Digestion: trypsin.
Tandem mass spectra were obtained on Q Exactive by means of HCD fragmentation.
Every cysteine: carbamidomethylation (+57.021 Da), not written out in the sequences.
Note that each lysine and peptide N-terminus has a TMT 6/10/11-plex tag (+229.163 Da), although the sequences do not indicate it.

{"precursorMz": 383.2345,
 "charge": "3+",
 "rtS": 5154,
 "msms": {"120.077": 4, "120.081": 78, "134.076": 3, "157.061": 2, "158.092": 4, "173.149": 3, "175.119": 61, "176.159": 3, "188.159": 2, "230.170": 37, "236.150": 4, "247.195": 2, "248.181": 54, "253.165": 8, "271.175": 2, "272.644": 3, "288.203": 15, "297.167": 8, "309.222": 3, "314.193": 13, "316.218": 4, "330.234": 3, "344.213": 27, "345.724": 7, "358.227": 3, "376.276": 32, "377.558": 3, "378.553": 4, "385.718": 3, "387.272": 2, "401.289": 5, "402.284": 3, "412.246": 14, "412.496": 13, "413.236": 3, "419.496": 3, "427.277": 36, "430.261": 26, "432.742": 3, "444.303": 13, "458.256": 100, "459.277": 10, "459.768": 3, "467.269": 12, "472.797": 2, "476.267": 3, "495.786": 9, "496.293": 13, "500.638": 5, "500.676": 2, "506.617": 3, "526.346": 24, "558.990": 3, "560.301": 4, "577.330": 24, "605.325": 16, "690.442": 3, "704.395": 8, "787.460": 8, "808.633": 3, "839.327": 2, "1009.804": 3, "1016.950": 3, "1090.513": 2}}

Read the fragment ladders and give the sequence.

The neutral mass is 1146.682 Da for the 3+ precursor at m/z 383.2345.

y series, C-terminal end first, starting from the mass of water plus a proton (19.018):
y1 175.119: +156.101 = R
y3 444.303: +269.184 = tentatively L/I + R, order unknown
y5 690.442: +246.139 = tentatively F + V, order unknown
Remaining mass between the last y ion and MH+: 457.25 = tentatively M + P, or N + N, after taking off the terminal +229.16, order unknown

For the b series, read from the N-terminus and start from a proton (1.007):
b1 344.213: +343.206 = N with the terminal +229.16
b2 458.256: +114.043 = N
b3 605.325: +147.069 = F
b4 704.395: +99.070 = V
Step from the final b ion to the whole peptide (MH+ - H2O): 425.28 = an unassigned stretch

So far the sequence reads NNFV[269.184 Da]R, with masses in place of the unread parts.

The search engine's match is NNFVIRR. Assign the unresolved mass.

269.184: IR, 269.185 by calculation
Calculated mass 1146.682 Da; observed 1146.682 Da.

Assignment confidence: 90%
Fragment ions: Imm-F (120.081); y1-NH3 (158.092); y1 (175.119); tag ion (230.170); y2-NH3 (314.193); a1 (316.218); b1 (344.213); y5++ (345.724); precursor-NH3+++ (377.558); y3-NH3 (427.277); a2 (430.261); y3 (444.303); b2 (458.256); y4-NH3 (526.346); a3 (577.330); b3 (605.325); y5 (690.442); b4 (704.395); y6-NH3 (787.460)